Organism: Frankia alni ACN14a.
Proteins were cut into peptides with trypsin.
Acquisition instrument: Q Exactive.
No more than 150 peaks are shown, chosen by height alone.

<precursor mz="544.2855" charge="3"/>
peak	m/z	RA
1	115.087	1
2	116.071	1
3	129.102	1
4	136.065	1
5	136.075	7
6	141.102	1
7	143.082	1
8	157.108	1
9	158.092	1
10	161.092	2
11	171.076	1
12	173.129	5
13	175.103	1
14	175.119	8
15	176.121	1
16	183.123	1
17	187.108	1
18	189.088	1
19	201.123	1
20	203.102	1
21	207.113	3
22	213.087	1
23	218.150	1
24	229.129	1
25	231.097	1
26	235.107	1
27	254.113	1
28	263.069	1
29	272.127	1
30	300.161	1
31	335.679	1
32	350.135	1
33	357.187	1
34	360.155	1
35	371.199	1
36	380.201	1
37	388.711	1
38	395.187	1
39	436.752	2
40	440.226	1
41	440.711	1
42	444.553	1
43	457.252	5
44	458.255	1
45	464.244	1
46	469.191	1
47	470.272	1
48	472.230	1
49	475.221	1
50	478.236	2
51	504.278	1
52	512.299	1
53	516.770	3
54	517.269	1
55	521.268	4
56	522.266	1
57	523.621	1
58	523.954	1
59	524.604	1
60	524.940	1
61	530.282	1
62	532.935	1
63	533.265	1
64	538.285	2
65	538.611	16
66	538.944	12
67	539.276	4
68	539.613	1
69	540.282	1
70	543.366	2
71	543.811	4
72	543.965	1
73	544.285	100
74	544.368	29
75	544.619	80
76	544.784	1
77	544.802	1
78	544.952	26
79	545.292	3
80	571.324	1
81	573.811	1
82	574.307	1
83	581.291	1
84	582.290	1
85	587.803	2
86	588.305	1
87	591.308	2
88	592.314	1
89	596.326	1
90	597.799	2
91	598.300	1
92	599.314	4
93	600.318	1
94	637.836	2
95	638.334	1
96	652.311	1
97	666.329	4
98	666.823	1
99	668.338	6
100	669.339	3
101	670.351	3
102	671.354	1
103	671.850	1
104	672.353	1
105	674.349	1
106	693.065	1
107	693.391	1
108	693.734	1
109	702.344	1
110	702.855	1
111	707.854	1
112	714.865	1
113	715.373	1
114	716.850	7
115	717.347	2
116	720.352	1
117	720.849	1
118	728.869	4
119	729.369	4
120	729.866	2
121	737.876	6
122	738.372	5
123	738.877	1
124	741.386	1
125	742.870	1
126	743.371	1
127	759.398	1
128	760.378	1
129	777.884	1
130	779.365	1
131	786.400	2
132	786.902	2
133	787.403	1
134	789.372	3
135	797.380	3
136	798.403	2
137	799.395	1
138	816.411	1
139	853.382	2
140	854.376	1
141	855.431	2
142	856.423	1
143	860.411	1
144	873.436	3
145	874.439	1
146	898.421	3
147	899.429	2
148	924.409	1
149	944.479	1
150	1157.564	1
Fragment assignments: 115.087: AA-CO internal | 136.075: imm. Y | 143.082: AA internal | 157.108: y1-H2O | 158.092: y1-NH3 | 175.119: y1 | 176.121: y1 isotope | 229.129: y4 2+ | 300.161: b5 2+ | 335.679: b6 2+ | 357.187: b3 | 371.199: b7 2+ | 380.201: y6-NH3 2+ | 388.711: y6 2+ | 440.226: y4-NH3 | 457.252: y4 | 458.255: y4 isotope | 470.272: b4 | 516.770: y10 2+ | 517.269: y10 2+ isotope | 538.285: parent-H2O 3+ | 538.611: parent-NH3 3+ | 538.944: parent-NH3 3+ isotope | 539.276: parent-NH3 3+ 2nd isotope | 539.613: parent-NH3 3+ 3rd isotope | 544.285: parent 3+ | 544.619: parent 3+ isotope | 544.952: parent 3+ 2nd isotope | 545.292: parent 3+ 3rd isotope | 571.324: a5 | 581.291: y11 2+ | 582.290: b5-NH3 | 587.803: b11 2+ | 588.305: b11 2+ isotope | 596.326: y5-NH3 | 599.314: b5 | 600.318: b5 isotope | 637.836: y12 2+ | 638.334: y12 2+ isotope | 670.351: b6 | 671.354: b6 isotope | 672.353: b6 2nd isotope | 720.352: b14-NH3 2+ | 720.849: b14-NH3 2+ isotope | 728.869: b14 2+ | 729.369: b14 2+ isotope | 729.866: b14 2+ 2nd isotope | 737.876: y14 2+ | 738.372: y14 2+ isotope | 738.877: y14 2+ 2nd isotope | 741.386: b7 | 798.403: b8 | 816.411: y7-NH3 | 855.431: b9 | 873.436: y8-NH3 | 874.439: y8-NH3 isotope | 1157.564: b11-NH3
Peptide matches:
#1 RAELEAAGGYRPANR (prob. 99%)
Mods: none
Chemical formula: C68H111N25O22
Theoretical neutral mass: 1629.8336 Da
Precursor error: +0.7 ppm
Share of listed intensity explained: 69%
Bond coverage: 10 of 14
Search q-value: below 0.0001
From protein: Dihydroxy-acid dehydratase (ilvD, Q0RAS3)
Taxon: Frankia alni
Measured neutral mass: 1629.835 Da
Probably mixed in: TSTEFGSTTR [z=2] - 189.088: b2 | 464.244: y4 | 521.268: y5 | 668.338: y6 | 797.380: y7 | 898.421: y8